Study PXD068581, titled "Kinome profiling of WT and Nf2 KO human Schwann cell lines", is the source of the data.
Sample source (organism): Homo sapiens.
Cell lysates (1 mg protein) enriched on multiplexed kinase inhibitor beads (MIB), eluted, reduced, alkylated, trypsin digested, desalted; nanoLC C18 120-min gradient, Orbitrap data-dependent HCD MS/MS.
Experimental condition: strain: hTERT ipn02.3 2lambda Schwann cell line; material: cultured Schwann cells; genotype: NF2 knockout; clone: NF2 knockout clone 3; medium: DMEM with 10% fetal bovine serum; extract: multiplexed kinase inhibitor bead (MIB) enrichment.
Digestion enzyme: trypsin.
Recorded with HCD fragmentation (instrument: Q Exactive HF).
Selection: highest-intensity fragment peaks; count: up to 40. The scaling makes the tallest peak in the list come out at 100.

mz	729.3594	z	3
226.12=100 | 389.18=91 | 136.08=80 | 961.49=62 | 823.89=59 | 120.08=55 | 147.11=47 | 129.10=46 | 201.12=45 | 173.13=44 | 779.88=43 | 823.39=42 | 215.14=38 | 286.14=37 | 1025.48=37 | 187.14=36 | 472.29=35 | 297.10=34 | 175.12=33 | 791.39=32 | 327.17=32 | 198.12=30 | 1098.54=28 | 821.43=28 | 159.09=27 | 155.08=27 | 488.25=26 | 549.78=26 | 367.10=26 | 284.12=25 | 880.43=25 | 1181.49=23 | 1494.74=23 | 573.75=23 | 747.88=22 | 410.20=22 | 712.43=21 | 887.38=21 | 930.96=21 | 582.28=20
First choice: PQTTISPADLHGM[Oxidation]WYPTVR (90%)
Chemical formula: C98H148N26O29S; Calculated monoisotopic mass: 2185.0626 Da; Matched intensity: 47%; Bond coverage: 8 of 18; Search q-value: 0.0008; Observed mass: 2185.056 Da
Explained peaks:
226.12=100 "b2" | 389.18=91 "unknown" | 136.08=80 "imm Y" | 961.49=62 "y8-64" | 823.89=59 "unknown" | 120.08=55 "unknown" | 147.11=47 "unknown" | 129.10=46 "unknown" | 201.12=45 "unknown" | 173.13=44 "unknown" | 779.88=43 "y13^2" | 823.39=42 "y14^2" | 215.14=38 "unknown" | 286.14=37 "unknown" | 1025.48=37 "y8" | 187.14=36 "unknown" | 472.29=35 "y4" | 297.10=34 "unknown" | 175.12=33 "y1" | 791.39=32 "y14-64^2" | 327.17=32 "b3" | 198.12=30 "a2" | 1098.54=28 "y9-64" | 821.43=28 "y6" | 159.09=27 "imm W" | 155.08=27 "unknown" | 488.25=26 "unknown" | 549.78=26 "unknown" | 367.10=26 "unknown" | 284.12=25 "int PAD" | 880.43=25 "unknown" | 1181.49=23 "unknown" | 1494.74=23 "y13-64" | 573.75=23 "unknown" | 747.88=22 "y13-64^2" | 410.20=22 "b4-18" | 712.43=21 "unknown" | 887.38=21 "unknown" | 930.96=21 "unknown" | 582.28=20 "unknown"